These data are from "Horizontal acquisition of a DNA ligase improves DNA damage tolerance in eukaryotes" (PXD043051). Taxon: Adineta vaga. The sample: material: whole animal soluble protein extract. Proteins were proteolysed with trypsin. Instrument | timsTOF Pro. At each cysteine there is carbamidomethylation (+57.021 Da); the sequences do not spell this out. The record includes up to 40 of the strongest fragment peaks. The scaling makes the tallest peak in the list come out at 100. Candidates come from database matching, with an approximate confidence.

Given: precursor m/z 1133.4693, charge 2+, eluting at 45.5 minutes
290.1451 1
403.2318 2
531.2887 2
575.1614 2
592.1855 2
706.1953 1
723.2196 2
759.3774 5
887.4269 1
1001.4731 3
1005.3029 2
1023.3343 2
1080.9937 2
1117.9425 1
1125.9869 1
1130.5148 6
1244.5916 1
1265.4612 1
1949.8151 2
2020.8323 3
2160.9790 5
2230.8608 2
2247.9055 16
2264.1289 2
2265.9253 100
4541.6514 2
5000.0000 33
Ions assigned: 290.1451 = y2, 403.2318 = y3, 531.2887 = y4, 575.1614 = b5-NH3, 592.1855 = b5, 706.1953 = b6-NH3, 723.2196 = b6, 759.3774 = y6, 887.4269 = y7, 1001.4731 = y8, 1005.3029 = b9-H2O, 1023.3343 = b9, 1130.5148 = y9, 1265.4612 = b11, 1949.8151 = y16, 2020.8323 = y17, 2265.9253 = parent
Peptide call: NMACDMGNEIENQNNQIDR
Confidence: 0.99
Chemical formula: C86H140N30O36S3; Monoisotopic mass: 2264.9209 Da; Mass error: +1.4 ppm; Backbone bonds with an ion: 12 of 18; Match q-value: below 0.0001; Precursor neutral mass: 2264.924 Da